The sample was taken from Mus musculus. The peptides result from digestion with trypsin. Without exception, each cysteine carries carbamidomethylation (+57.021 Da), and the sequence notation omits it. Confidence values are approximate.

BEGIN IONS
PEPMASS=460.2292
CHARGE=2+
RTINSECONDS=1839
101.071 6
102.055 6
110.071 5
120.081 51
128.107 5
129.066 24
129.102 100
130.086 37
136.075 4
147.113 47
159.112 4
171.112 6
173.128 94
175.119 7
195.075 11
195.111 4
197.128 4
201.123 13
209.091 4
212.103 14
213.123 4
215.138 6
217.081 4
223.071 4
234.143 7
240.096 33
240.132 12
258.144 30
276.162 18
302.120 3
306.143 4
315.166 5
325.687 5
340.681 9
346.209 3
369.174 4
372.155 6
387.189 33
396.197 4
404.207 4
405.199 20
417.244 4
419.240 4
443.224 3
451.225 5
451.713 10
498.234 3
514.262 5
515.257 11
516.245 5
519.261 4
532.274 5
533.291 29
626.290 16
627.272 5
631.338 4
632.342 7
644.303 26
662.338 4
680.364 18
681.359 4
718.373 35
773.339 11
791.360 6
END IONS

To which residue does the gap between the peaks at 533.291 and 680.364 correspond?
They sit 147.073 apart, and that matches phenylalanine (F) (residue mass 147.068).

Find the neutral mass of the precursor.
That works out to 918.444 Da: (m/z − 1.00728) × 2.

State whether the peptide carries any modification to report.
Yes, cyclisation to pyroglutamate on the N-terminus.

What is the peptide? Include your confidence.
[-17.0265]-QQFKEEK
Confidence in the match: 98%

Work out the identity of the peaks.
147.113 (y1) | 405.199 (y3) | 533.291 (y4) | 680.364 (y5) | 340.681 (y5++) | 240.096 (b2) | 515.257 (b4) | 644.303 (b5) | 773.339 (b6) | 129.102 (y1-H2O) | 130.086 (y1-NH3) | 258.144 (y2-H2O) | 387.189 (y3-H2O) | 396.197 (y6-NH3++) | 223.071 (b2-NH3) | 498.234 (b4-NH3) | 626.290 (b5-H2O) | 627.272 (b5-NH3) | 212.103 (a2) | 451.225 (parent-H2O++) | 451.713 (parent-NH3++) | 101.071 (imm Q) | 102.055 (imm E) | 120.081 (imm F)

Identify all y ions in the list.
y1, y3, y4 and y5.